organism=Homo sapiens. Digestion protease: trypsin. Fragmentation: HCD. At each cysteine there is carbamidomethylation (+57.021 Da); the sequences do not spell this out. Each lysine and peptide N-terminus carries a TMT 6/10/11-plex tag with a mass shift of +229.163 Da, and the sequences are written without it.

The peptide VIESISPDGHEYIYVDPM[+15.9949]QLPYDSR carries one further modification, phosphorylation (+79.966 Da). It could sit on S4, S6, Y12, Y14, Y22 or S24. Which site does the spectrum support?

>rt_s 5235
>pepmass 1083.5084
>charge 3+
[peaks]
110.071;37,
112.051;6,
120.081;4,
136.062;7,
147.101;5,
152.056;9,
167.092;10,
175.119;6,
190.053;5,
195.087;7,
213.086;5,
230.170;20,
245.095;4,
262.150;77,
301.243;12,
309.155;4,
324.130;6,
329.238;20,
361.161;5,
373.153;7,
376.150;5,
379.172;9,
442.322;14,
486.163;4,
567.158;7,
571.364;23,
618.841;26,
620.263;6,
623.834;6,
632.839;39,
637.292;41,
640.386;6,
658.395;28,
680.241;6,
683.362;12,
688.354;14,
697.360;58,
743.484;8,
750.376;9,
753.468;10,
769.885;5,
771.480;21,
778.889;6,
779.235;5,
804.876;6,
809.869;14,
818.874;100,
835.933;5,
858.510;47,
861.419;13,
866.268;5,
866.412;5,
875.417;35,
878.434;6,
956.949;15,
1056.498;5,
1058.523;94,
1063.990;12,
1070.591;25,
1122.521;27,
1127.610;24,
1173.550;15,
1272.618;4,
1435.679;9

Site: Y12. Peptide: VIESISPDGHEY[+79.9663]IYVDPM[+15.9949]QLPYDSR. Modification at Y12 explains b12^2+ at 818.874 and b13^2+ at 875.417; modification at Y14 does not. Y12 fits b10^2+ at 632.839, b11^2+ at 697.360 and b6 at 858.510; the alternative, S6, fails to. With the modification on Y12 there is a fit to b10^2+ at 632.839, b11^2+ at 697.360 and b6 at 858.510; with it on S4 there is not.

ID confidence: 90%
Not ruled out: VIESISPDGHEYIY[+79.9663]VDPM[+15.9949]QLPYDSR: 10%
Fragment assignments (top candidate): y1 +R = 175.119 | y2 +S = 262.150 | y5 +PYD = 637.292 | y6 +L = 750.376 | y7 +Q = 878.434 | y9 +PM[+15.9949] = 1122.521 | b1 +V = 329.238 | b2 +I = 442.322 | b3 +E = 571.364 | b4 +S = 658.395 | b5 +I = 771.480 | b6 +S = 858.510 | b8 +PD = 1070.591 | b9 +G = 1127.610 | b10^2+ +H = 632.839 | b11^2+ +E = 697.360 | b12^2+ +Y[+79.9663] = 818.874 | b13^2+ +I = 875.417 | b14^2+ +Y = 956.949 | b16^2+ +VD = 1063.990 | y5-17 = 620.263 | y9-64 = 1058.523 | y10-64 = 1173.550 | y11-64 = 1272.618 | y12-64 = 1435.679 | b4-18 = 640.386 | b5-18 = 753.468 | b10-18^2+ = 623.834 | b11-18^2+ = 688.354 | b12-18^2+ = 809.869 | b13-18^2+ = 866.412 | a1 = 301.243 | a5 = 743.484 | internal-GH-28 = 167.092 | internal-GH = 195.087 | internal-PD = 213.086 | internal-PM[+15.9949] = 245.095 | internal-GHE = 324.130 | internal-PM[+15.9949]Q = 373.153 | internal-PYD = 376.150 | internal-EY[+79.9663]I = 486.163 | internal-GHEY[+79.9663] = 567.158 | internal-PDGHEY[+79.9663] = 779.235 | immonium H = 110.071 | whole tag = 230.170